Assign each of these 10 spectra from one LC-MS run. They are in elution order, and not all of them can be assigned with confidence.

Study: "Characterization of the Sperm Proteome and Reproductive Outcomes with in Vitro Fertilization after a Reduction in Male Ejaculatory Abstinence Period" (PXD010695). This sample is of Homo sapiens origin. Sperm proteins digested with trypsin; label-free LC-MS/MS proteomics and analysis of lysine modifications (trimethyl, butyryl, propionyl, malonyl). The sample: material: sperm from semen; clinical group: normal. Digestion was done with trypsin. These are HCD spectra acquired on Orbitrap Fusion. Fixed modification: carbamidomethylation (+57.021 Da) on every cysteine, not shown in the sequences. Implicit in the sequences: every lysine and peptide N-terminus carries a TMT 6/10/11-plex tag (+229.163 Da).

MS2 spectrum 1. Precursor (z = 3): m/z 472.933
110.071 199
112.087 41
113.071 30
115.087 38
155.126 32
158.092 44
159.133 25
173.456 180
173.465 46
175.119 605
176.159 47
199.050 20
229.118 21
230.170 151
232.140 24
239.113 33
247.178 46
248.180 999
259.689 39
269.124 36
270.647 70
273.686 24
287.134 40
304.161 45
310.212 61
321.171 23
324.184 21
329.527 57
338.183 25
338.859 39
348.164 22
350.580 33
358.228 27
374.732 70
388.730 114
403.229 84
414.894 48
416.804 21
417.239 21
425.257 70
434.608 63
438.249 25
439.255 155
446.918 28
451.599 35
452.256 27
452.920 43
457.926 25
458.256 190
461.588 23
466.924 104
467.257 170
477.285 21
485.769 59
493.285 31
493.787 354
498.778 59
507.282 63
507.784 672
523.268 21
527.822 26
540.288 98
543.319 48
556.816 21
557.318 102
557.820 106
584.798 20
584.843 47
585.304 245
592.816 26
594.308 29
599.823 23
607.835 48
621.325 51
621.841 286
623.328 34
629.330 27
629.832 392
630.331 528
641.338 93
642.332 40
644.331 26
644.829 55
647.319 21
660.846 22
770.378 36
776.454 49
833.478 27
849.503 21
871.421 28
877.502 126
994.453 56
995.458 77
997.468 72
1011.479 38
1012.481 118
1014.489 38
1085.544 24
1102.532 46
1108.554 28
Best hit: unassigned

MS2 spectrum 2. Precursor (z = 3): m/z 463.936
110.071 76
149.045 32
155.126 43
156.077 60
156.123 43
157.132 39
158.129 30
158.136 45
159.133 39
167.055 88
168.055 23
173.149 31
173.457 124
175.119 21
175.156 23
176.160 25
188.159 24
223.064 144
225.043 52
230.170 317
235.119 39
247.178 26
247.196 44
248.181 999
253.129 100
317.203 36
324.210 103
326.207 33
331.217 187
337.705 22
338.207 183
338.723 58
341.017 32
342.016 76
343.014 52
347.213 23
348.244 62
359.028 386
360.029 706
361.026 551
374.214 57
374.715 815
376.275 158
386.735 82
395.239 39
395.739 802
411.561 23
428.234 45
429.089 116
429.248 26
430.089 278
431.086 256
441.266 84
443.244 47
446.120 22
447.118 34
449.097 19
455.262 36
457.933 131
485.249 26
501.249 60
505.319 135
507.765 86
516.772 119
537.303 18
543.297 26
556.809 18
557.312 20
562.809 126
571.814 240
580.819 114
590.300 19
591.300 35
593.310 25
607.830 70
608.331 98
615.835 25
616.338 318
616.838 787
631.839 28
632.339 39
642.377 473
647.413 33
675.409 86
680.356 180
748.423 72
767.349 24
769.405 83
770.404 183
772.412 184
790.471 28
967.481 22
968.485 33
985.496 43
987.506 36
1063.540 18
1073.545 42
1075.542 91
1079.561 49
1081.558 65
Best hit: not identified

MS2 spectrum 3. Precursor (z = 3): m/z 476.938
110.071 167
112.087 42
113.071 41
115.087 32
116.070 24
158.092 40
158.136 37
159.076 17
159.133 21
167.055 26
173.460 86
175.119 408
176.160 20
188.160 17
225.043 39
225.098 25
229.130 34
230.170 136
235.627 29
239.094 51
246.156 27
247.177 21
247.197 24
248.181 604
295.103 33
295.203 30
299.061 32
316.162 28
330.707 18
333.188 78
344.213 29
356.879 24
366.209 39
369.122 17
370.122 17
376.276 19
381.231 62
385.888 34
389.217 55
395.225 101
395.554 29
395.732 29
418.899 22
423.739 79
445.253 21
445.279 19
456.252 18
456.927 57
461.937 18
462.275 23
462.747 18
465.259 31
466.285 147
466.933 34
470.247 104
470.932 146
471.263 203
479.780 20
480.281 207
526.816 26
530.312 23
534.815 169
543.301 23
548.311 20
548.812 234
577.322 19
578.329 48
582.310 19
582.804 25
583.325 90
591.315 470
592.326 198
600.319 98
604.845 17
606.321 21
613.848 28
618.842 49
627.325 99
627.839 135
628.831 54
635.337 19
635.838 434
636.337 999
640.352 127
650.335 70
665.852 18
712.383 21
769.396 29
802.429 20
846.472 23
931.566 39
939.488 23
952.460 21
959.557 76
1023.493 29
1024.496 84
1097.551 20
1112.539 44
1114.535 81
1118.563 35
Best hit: LMERSIHSAR (tentative, 60%) or something else (tentative, 40%)
Peaks accounted for: 175.119: y1 | 246.156: y2 | 333.188: y3 | 470.247: y4 | 235.627: y4²⁺ | 583.325: y5 | 846.472: b5 | 423.739: b5²⁺ | 959.557: b6 | 480.281: b6²⁺ | 548.812: b7²⁺ | 592.326: b8²⁺ | 627.839: b9²⁺ | 158.092: y1-NH3 | 229.130: y2-NH3 | 316.162: y3-NH3 | 618.842: b9-H2O²⁺ | 931.566: a6 | 470.932: precursor-H2O³⁺ | 471.263: precursor-NH3³⁺ | 110.071: immonium H | 112.087: immonium R-NH3 | 230.170: intact tag

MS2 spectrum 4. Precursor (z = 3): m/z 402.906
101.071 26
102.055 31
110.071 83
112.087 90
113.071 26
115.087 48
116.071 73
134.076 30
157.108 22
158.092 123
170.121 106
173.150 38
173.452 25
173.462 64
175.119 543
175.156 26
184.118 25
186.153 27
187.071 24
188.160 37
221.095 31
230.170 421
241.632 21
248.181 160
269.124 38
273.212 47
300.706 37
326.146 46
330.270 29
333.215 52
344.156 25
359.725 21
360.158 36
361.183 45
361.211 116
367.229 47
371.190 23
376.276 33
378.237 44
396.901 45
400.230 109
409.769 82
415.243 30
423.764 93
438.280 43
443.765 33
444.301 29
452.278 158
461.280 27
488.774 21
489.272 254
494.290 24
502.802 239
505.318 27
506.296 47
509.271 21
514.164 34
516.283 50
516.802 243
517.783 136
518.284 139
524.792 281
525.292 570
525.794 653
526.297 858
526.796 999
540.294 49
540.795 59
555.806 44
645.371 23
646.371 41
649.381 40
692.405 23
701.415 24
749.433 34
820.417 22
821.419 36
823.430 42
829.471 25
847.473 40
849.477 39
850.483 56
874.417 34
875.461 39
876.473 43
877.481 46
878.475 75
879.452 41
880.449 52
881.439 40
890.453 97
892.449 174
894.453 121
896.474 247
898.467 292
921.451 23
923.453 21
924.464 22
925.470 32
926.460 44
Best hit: not identified

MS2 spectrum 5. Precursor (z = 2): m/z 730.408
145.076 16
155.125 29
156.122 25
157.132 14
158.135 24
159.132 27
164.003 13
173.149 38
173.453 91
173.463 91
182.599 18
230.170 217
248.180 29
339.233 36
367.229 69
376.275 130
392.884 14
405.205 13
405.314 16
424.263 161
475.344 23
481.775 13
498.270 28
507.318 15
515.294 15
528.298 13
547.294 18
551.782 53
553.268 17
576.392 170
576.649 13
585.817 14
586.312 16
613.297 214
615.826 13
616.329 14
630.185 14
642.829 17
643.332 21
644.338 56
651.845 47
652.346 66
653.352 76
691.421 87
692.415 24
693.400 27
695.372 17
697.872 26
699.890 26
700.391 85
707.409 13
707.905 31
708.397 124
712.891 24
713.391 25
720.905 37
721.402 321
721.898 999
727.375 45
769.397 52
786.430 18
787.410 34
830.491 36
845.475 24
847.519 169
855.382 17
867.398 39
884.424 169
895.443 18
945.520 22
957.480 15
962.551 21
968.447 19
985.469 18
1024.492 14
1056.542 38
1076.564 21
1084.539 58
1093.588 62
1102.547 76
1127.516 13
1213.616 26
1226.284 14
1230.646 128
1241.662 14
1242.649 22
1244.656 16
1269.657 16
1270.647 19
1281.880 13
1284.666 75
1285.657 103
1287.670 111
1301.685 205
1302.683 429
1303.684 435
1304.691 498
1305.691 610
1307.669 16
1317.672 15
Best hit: HMDRDTVK (firm, 99%)
Calculated monoisotopic mass: 1458.8019 Da
Explained intensity: 42%
Protein: Sperm microtubule inner protein 8 (SPMIP8, Q6URK8)
Species: Homo sapiens
Order not fixed by the main ion series: none
Peaks accounted for: 376.275: y1 | 475.344: y2 | 576.392: y3 | 691.421: y4 | 847.519: y5 | 424.263: y5²⁺ | 962.551: y6 | 481.775: y6²⁺ | 1093.588: y7 | 547.294: y7²⁺ | 367.229: b1 | 498.270: b2 | 613.297: b3 | 769.397: b4 | 884.424: b5 | 985.469: b6 | 1084.539: b7 | 830.491: y5-NH3 | 945.520: y6-NH3 | 1076.564: y7-NH3 | 867.398: b5-NH3 | 968.447: b6-NH3 | 339.233: a1 | 957.480: a6 | 1056.542: a7 | 721.402: precursor-H2O²⁺ | 721.898: precursor-NH3²⁺ | 230.170: intact tag

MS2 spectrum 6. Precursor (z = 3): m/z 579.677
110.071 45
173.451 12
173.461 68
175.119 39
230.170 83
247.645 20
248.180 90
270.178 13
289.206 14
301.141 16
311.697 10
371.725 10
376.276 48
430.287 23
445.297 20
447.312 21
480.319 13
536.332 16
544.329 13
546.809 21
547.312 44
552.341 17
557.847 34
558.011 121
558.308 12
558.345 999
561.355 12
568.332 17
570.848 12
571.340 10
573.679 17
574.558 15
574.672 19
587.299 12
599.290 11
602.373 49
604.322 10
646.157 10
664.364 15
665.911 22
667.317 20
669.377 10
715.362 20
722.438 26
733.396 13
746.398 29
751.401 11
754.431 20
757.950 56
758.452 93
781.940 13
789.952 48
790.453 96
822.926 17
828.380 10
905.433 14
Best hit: none found

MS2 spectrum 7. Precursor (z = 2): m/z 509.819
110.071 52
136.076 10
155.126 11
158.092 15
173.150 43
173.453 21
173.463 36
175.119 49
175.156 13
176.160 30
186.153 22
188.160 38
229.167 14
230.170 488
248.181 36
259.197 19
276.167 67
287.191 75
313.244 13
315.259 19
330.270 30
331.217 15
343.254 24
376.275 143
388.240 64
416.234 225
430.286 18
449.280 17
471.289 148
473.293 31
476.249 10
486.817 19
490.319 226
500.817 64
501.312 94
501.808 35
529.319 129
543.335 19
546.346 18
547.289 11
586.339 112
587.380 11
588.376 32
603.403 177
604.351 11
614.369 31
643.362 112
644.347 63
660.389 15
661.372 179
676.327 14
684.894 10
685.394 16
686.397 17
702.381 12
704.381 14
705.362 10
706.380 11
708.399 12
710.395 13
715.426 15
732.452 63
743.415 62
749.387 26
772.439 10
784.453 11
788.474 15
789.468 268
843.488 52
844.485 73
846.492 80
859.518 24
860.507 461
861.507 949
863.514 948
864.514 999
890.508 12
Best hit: no confident match

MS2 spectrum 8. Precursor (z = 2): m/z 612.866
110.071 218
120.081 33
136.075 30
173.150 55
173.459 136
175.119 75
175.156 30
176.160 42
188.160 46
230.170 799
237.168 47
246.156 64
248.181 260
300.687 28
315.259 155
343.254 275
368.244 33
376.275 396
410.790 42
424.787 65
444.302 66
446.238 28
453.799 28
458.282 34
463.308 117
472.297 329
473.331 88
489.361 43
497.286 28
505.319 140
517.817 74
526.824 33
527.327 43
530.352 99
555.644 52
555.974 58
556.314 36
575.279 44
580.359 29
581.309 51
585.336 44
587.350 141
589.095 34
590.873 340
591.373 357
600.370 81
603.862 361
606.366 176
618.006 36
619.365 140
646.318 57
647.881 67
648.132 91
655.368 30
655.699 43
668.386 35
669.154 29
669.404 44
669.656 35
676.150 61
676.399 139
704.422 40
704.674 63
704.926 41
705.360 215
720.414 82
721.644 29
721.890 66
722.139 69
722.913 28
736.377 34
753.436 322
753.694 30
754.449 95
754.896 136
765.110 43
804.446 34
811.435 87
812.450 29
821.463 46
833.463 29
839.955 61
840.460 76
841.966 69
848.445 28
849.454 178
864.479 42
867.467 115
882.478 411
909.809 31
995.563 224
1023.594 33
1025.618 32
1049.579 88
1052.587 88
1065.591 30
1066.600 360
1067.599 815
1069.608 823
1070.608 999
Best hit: no reliable match

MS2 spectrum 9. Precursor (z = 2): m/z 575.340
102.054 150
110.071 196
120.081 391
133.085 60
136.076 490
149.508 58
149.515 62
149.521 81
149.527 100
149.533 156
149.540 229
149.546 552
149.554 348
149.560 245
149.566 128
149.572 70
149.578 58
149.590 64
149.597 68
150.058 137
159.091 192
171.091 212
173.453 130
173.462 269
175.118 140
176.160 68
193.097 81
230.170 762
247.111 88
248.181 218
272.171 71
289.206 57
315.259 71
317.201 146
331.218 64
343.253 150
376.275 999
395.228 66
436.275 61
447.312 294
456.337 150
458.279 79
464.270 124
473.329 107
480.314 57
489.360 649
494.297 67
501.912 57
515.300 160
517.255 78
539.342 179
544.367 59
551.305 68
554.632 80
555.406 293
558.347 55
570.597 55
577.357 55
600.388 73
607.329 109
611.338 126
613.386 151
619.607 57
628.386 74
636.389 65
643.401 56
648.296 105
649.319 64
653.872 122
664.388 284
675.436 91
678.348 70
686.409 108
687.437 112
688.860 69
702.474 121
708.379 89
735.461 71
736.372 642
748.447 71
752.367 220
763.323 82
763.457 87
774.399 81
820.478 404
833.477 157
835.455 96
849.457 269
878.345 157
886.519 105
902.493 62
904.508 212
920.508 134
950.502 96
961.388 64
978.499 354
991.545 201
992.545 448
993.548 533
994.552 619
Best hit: none found

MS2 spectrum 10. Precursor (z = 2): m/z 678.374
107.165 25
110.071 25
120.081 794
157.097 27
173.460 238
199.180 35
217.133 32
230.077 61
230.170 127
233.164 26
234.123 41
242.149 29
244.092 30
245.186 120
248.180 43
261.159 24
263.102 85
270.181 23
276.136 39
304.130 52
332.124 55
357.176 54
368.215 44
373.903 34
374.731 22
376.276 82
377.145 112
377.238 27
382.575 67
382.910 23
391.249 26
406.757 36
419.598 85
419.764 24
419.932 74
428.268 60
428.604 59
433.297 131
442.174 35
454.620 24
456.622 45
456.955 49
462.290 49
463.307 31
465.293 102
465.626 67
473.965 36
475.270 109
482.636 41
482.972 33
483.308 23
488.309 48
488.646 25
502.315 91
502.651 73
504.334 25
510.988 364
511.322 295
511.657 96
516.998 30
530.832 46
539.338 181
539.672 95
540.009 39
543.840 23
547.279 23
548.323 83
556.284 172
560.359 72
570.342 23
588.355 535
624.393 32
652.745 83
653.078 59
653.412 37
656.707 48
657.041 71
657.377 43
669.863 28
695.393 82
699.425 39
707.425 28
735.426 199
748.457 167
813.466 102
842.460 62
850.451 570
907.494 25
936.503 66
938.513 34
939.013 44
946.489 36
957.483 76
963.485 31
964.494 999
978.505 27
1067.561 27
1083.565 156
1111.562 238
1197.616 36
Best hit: none found